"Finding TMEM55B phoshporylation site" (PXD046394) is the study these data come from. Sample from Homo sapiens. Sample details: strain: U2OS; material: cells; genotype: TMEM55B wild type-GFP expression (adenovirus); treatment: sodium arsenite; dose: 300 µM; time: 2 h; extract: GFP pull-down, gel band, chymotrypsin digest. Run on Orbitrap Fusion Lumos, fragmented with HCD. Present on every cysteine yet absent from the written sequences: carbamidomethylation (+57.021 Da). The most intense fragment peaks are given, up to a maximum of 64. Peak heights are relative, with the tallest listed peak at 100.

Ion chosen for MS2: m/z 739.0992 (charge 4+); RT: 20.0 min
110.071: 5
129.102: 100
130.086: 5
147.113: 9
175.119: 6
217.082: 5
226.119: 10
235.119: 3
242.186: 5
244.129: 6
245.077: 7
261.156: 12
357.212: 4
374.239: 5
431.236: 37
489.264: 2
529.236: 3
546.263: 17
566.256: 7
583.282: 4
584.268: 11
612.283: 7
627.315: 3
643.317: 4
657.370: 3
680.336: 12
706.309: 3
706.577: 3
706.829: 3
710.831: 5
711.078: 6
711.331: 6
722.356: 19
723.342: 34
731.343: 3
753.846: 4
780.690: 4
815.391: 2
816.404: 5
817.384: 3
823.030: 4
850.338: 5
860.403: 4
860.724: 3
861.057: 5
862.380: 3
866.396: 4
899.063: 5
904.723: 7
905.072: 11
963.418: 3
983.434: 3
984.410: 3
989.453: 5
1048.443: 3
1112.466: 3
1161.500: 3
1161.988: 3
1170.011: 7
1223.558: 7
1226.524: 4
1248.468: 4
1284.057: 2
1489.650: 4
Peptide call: LKDEETNEDSGRDLKPHEDQQDINK
Confidence in the match: secure
Calculated mass: 2952.3697 Da; Share of listed intensity explained: 46%; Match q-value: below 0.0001; Order taken from the database: E4-D9, G11-D13, L14-K15, P16-H17, D19-Q21
Fragment ions: 110.071 [Imm-H] | 129.102 [y1-18] | 130.086 [y1-17] | 147.113 [y1] | 235.119 [b4-17(2+)] | 242.186 [b2] | 244.129 [y2-17] | 261.156 [y2] | 357.212 [b3] | 374.239 [y3] | 489.264 [y4] | 612.283 [y10(2+)] | 627.315 [y16(3+)] | 710.831 [y24(4+)] | 711.078 [y24(4+) iso1] | 711.331 [y24(4+) iso2] | 860.403 [y7] | 860.724 [b22(3+)] | 861.057 [b22(3+) iso1] | 866.396 [y22(3+)] | 904.723 [y23(3+)] | 989.453 [y8] | 1161.500 [b10] | 1223.558 [y10] | 1489.650 [b13]